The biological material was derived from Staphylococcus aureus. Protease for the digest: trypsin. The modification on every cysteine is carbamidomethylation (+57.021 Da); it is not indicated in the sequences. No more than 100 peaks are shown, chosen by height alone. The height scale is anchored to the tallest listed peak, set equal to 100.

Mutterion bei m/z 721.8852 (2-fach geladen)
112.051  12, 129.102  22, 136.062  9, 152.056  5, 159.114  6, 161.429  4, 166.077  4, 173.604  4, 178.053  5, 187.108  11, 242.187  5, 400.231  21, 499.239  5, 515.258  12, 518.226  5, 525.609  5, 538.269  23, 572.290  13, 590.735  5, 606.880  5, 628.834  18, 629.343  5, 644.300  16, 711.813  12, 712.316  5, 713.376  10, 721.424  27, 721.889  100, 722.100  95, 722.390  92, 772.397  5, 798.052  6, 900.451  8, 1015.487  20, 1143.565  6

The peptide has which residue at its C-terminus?
Arginine, R.

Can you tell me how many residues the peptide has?
Length: 13 residues.

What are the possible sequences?
SVLKDQKEN[Deamidated]GAPR - 0.99

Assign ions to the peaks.
159.114 is a2, 187.108 is b2, 242.187 is internal LK, 400.231 is y4, 499.239 is y9-H2O++, 515.258 is y5, 572.290 is y10++, 628.834 is y11++, 644.300 is y6, 713.376 is precursor-NH3++, 721.889 is precursor++, 722.390 is precursor++ isotope, 772.397 is y7, 900.451 is y8, 1015.487 is y9, 1143.565 is y10

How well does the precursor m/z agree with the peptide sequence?
We calculate m/z 721.8835, so the error is +2.3 ppm.

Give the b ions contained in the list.
b2.